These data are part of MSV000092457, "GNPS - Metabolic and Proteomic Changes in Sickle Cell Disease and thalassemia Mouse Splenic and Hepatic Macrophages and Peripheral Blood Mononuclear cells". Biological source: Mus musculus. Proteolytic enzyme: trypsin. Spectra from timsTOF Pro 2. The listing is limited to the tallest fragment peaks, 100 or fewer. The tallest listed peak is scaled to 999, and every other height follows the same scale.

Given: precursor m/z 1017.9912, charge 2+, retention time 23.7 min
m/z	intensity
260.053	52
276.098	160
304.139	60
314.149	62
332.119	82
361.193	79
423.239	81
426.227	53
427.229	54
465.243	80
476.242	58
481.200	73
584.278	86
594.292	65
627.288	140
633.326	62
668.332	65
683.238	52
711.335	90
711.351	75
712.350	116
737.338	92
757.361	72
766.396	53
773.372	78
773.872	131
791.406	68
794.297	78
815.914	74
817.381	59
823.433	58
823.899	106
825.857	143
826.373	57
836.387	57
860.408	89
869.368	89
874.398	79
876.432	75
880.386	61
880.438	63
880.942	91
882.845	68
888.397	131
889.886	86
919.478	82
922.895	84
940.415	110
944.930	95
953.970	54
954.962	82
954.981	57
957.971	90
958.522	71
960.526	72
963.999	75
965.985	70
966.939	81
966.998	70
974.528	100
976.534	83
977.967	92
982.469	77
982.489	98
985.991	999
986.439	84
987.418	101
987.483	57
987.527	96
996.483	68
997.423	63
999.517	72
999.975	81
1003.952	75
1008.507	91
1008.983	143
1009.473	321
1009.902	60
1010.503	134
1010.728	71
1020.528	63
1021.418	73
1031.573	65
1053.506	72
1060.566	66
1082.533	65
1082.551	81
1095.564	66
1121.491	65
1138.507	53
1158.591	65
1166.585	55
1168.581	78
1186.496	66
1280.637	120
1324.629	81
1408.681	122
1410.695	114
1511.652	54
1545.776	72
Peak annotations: {"y6": 711.351, "y7 +D": 826.373, "y8 +N": 940.415, "y9 +I": 1053.506, "y10 +I": 1166.585, "y11 +N": 1280.637, "y12 +Q": 1408.681, "y13 +H": 1545.776, "y13++": 773.372, "y14++ +T": 823.899, "y15++ +I": 880.438, "y16++ +M[Oxidation]": 953.970, "b3 +GAM[Oxidation]": 276.098, "b6 +ITH": 627.288, "b9 +QNI": 982.469, "b10 +I": 1095.564, "b12 +ND": 1324.629, "b16++": 888.397, "b17++ +I": 944.930, "b7-H2O": 737.338, "precursor-CH4SO++": 985.991, "precursor-H2O++": 1008.983, "precursor-NH3++": 1009.473, "y13++ M+1": 773.872, "y15++ M+1": 880.942}
Putative IDs: {"GAM[Oxidation]ITHQNIINDC[Carbamidomethyl]SGFIK": "confident"}
Modified residues: oxidation on M3 and carbamidomethylation on C13; Cleavages seen: 13 of 17; Source protein: Long-chain-fatty-acid--CoA ligase 1 (Acsl1, P41216); Protein's organism: Mus musculus